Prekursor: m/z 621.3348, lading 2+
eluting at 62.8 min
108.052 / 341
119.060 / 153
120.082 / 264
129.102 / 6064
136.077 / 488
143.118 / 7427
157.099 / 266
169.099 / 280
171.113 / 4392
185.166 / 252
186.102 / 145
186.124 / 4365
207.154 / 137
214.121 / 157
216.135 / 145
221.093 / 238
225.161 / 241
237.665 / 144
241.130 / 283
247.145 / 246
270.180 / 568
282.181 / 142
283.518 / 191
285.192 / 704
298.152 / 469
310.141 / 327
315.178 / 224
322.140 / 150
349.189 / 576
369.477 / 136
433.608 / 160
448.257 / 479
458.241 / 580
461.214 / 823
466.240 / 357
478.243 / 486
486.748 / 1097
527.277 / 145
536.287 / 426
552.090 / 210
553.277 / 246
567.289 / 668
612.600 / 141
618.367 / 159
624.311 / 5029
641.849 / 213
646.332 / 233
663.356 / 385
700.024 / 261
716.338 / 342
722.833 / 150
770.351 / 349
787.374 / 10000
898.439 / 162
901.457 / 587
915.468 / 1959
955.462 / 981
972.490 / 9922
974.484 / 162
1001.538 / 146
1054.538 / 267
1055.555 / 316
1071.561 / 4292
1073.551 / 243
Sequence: GIVGKYGTRYGA
Certainty: 0.99
Modified residues: none
Mass error: -1.1 ppm
Explained intensity: 88%
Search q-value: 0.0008
Organism: Homo sapiens
Neutral mass: 1240.655 Da
Explained peaks:
108.052 / 341 none
119.060 / 153 none
120.082 / 264 none
129.102 / 6064 internal-VG-CO
136.077 / 488 Imm-Y
143.118 / 7427 a2+
157.099 / 266 internal-VG
169.099 / 280 none
171.113 / 4392 b2+
185.166 / 252 none
186.102 / 145 none
186.124 / 4365 internal-GK
207.154 / 137 none
214.121 / 157 none
216.135 / 145 none
221.093 / 238 internal-YG
225.161 / 241 none
237.665 / 144 none
241.130 / 283 none
247.145 / 246 none
270.180 / 568 b3+
282.181 / 142 none
283.518 / 191 none
285.192 / 704 internal-VGK
298.152 / 469 none
310.141 / 327 y3+
315.178 / 224 internal-GTR
322.140 / 150 internal-YGT
349.189 / 576 internal-GKY
369.477 / 136 none
433.608 / 160 none
448.257 / 479 internal-VGKY
458.241 / 580 y8++
461.214 / 823 none
466.240 / 357 y4+
478.243 / 486 internal-YGTR
486.748 / 1097 y9++
527.277 / 145 y10-H2O++
536.287 / 426 y10++
552.090 / 210 none
553.277 / 246 none
567.289 / 668 y5+
612.600 / 141 none
618.367 / 159 b6+
624.311 / 5029 y6+
641.849 / 213 none
646.332 / 233 none
663.356 / 385 none
700.024 / 261 none
716.338 / 342 none
722.833 / 150 none
770.351 / 349 y7-NH3+
787.374 / 10000 y7+
898.439 / 162 y8-NH3+
901.457 / 587 none
915.468 / 1959 y8+
955.462 / 981 y9-NH3+
972.490 / 9922 y9+
974.484 / 162 none
1001.538 / 146 none
1054.538 / 267 y10-NH3+
1055.555 / 316 none
1071.561 / 4292 y10+
1073.551 / 243 none

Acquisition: Taxon: Homo sapiens. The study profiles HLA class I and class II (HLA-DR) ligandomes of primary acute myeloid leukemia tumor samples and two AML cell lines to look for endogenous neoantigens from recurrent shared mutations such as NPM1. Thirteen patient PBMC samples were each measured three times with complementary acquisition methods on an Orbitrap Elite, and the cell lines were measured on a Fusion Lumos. The sample: material: peripheral blood mononuclear cells; clinical group: acute myeloid leukemia; extract: HLA-bound peptides (immunoprecipitation). Protease: none. The peptide ions were fragmented by HCD.